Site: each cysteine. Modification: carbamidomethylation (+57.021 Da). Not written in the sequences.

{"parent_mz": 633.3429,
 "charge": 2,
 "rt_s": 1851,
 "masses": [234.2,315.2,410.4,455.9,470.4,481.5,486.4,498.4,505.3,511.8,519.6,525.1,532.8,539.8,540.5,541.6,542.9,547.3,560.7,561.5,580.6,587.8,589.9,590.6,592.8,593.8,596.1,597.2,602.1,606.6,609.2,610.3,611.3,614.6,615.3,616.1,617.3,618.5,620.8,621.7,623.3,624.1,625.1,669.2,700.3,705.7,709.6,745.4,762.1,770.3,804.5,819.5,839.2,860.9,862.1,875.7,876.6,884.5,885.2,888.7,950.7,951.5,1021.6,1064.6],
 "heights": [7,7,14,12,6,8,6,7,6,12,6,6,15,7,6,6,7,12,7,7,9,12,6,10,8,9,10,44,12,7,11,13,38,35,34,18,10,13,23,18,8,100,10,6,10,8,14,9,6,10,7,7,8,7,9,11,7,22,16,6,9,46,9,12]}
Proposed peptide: SNIGNAEVAGLSK[+6.0201] (confident)
Modified residues: a heavy SILAC label on K13; Elemental formula: C46[13C]6H90N16O20; Cleavages seen: 8 of 12; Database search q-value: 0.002; Source protein: High-affinity nicotinic acid transporter (TNA1, P53322); Residues the ladder does not order: G4-N5, G10-K13
Fragment assignments:
315.2,b3
410.4,y4
481.5,y5
486.4,b5
532.8,y11++
540.5,b6-NH3
580.6,y6
589.9,y12++
624.1,p-H2O++
709.6,y7
951.5,y10
1064.6,y11

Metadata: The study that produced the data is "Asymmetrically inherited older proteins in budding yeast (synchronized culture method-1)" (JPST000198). The sample was obtained from Saccharomyces cerevisiae. The proteins underwent trypsin digestion. Instrument used: LTQ Orbitrap. The fragment scans are low resolution (about ±0.5 m/z).